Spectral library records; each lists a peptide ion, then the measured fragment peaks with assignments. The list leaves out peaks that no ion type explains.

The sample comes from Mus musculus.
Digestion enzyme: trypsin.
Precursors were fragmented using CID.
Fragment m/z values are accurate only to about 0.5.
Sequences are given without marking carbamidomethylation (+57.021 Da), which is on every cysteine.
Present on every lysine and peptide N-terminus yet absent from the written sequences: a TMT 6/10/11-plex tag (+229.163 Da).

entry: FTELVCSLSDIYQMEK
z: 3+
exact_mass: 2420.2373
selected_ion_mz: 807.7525
MZ: [376.72, 505.73, 581.70, 590.72, 636.72, 682.76, 691.75, 720.47, 748.30, 764.74, 829.80, 893.75, 959.41]
i: [334, 575, 259, 283, 454, 90, 181, 63, 823, 323, 514, 133, 999]
assignment: ["y1", "y2", "b8-H2O++", "b8++", "y3", "b10-H2O++", "b10++", "b4", "b11++", "y4", "b12++", "b13++", "b14++"]
Conf.: 99%

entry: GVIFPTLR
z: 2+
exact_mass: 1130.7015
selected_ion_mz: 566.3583
MZ: [175.21, 287.23, 358.35, 386.27, 469.27, 471.32, 486.36, 499.33, 557.36, 618.35, 633.33, 646.39, 746.35, 826.44, 844.44, 939.46, 957.49]
i: [163, 127, 125, 251, 188, 136, 155, 439, 999, 105, 190, 852, 362, 169, 338, 119, 370]
assignment: ["y1", "b1", "a2", "b2", "y4-NH3", "a3", "y4", "b3", "prec-H2O++", "a4", "y5", "b4", "y6", "b6-H2O", "b6", "b7-H2O", "b7"]
Conf.: 99%